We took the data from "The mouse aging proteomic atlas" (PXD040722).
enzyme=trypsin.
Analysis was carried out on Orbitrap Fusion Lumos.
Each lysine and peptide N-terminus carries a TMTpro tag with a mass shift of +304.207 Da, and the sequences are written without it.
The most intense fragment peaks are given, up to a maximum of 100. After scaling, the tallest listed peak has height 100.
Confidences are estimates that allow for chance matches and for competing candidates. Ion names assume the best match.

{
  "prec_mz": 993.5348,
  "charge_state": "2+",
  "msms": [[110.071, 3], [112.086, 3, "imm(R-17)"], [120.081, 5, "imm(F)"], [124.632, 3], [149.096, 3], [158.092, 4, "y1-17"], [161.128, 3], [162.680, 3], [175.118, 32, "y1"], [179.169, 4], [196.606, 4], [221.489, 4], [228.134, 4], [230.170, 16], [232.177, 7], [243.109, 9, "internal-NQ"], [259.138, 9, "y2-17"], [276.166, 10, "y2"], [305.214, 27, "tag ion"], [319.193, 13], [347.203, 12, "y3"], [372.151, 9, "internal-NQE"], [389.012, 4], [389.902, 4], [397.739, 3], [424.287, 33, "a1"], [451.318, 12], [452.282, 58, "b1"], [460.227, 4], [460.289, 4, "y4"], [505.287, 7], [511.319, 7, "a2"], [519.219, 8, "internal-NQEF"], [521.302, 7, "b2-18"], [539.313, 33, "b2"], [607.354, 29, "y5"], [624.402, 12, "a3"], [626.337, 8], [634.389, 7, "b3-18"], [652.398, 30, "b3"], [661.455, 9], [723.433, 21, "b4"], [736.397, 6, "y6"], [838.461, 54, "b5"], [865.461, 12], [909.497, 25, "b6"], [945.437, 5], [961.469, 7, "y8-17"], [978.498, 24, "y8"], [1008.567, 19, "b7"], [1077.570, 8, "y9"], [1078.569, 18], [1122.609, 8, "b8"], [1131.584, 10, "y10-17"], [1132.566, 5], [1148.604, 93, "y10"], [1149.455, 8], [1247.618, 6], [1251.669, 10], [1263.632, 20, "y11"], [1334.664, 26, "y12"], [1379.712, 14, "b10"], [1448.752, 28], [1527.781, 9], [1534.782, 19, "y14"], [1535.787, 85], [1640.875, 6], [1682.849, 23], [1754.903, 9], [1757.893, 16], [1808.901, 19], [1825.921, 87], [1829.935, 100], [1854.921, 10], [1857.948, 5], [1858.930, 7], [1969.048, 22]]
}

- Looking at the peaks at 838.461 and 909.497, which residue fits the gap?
  Observed 71.036, residue mass 71.037, matched to alanine (A).

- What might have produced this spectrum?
  FSLADAVNQEFLATR
Chance of being right: 99%

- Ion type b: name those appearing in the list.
  b1, b2, b3, b4, b5, b6, b7, b8 and b10.

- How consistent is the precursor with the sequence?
  theoretical_mz=993.5344; error=+0.4 ppm.

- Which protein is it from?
  Desmin (Des, P31001), residues 90 to 104.